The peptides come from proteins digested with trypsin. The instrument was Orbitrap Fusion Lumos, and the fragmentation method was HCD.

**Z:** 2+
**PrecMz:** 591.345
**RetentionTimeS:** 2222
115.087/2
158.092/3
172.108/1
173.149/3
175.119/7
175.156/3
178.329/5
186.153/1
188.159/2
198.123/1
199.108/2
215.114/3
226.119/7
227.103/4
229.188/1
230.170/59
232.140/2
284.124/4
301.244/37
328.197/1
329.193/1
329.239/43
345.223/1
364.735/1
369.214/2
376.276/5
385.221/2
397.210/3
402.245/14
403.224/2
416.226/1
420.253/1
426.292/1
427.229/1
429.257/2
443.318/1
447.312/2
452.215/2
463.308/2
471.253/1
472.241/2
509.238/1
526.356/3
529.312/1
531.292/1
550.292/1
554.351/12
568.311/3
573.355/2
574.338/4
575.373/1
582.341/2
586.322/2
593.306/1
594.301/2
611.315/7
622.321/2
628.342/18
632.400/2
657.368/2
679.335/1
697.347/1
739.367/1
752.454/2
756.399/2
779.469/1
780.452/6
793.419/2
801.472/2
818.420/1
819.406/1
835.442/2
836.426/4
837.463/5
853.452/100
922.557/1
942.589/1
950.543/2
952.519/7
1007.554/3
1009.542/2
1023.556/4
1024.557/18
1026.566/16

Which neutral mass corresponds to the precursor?
The neutral mass is 1180.675 Da, from (m/z − 1.00728) × 2.

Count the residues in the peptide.
Residue count: 9.

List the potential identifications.
(tmt)-VPQPEGLGR
How sure: 99%

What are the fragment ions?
{"158.092": "y1-NH3", "175.119": "y1", "198.123": "internal-PQ-CO", "199.108": "internal-PE-CO", "215.114": "y2-NH3", "226.119": "internal-PQ", "227.103": "internal-PE", "230.170": "whole tag", "232.140": "y2", "284.124": "internal-PEG", "301.244": "a1", "328.197": "y3-NH3", "329.239": "b1", "345.223": "y3", "385.221": "y4-NH3", "397.210": "internal-PEGL", "402.245": "y4", "426.292": "b2", "427.229": "y8^2+", "452.215": "internal-PQPE", "509.238": "internal-PQPEG", "526.356": "a3", "531.292": "y5", "554.351": "b3", "582.341": "p-H2O^2+", "611.315": "y6-NH3", "622.321": "internal-PQPEGL", "628.342": "y6", "739.367": "y7-NH3", "752.454": "a5", "756.399": "y7", "780.452": "b5", "835.442": "y8-H2O", "836.426": "y8-NH3", "837.463": "b6", "853.452": "y8", "922.557": "a7", "950.543": "b7"}

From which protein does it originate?
Isoform 4 of Plectin (PLEC, Q15149-4), residues 8 to 16.